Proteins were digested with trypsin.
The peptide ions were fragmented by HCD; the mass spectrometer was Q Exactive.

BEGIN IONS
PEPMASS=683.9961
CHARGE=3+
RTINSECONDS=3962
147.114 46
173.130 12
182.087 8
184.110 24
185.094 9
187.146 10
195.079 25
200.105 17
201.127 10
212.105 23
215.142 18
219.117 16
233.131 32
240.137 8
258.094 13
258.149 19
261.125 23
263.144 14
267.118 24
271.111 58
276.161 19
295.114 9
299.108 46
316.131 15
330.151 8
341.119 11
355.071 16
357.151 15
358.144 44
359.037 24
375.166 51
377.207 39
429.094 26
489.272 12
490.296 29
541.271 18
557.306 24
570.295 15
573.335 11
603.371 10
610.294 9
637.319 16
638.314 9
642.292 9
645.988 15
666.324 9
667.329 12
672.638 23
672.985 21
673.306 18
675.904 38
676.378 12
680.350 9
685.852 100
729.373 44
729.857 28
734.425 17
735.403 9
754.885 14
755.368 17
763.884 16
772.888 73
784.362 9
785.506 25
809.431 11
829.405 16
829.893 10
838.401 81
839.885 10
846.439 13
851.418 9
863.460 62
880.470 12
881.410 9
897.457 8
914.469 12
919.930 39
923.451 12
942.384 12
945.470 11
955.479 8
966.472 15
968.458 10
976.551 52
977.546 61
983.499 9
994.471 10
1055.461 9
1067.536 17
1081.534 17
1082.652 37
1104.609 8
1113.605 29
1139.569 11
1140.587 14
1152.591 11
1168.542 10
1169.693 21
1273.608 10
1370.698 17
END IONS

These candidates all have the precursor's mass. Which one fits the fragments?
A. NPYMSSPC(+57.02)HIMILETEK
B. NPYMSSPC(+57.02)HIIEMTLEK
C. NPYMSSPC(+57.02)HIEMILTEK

Answer C: NPYMSSPC(+57.02)HIEMILTEK.

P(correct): 99%
Fragment matches: 147.114 = y1, 184.110 = a2, 185.094 = int SP, 187.146 = int LT-CO, 195.079 = b2-NH3, 212.105 = b2, 215.142 = int LT, 233.131 = int PY-CO, 258.094 = int PC(+57.02), 258.149 = y2-H2O, 261.125 = int PY, 267.118 = int YM-CO, 276.161 = y2, 295.114 = int YM, 357.151 = b3-H2O, 358.144 = b3-NH3, 375.166 = b3, 377.207 = y3, 490.296 = y4, 557.306 = y9^2, 603.371 = y5, 637.319 = y10^2, 685.852 = y11^2, 729.373 = y12^2, 734.425 = y6, 763.884 = y13-H2O^2, 772.888 = y13^2, 829.405 = y14-H2O^2, 829.893 = y14-NH3^2, 838.401 = y14^2, 846.439 = y7-NH3, 863.460 = y7, 919.930 = y15^2, 968.458 = y16^2, 976.551 = y8, 977.546 = y8 iso1, 1113.605 = y9, 1273.608 = y10, 1370.698 = y11